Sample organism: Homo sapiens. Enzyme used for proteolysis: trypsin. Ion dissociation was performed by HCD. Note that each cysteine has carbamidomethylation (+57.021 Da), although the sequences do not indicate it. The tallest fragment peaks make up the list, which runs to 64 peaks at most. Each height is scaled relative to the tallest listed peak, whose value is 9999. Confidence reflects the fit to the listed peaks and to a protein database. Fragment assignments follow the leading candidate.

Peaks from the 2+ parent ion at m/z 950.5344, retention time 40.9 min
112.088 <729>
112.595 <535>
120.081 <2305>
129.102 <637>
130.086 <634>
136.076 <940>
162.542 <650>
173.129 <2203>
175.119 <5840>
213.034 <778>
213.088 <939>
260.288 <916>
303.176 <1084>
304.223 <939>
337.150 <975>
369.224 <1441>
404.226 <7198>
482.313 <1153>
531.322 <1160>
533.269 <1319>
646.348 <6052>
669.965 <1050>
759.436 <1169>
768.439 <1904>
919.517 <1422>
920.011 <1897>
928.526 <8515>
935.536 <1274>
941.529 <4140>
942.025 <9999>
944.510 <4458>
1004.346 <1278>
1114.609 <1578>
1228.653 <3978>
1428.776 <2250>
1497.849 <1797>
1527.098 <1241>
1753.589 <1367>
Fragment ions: 112.09 immonium R-17 | 175.12 y1 | 303.18 y2 | 404.23 y3 | 533.27 y4 | 646.35 y5 | 759.44 y6 | 768.44 b7-18 | 941.53 p-18^2 | 942.03 p-17^2 | 944.51 y8 | 1114.61 y10 | 1228.65 y11 | 1428.78 y13
Suggested sequence: TTIRSINGLGQILETQR (uncertain, 50%); or TTLRSINGLGQILETQR (uncertain, 50%)
Precursor neutral mass: 1899.054 Da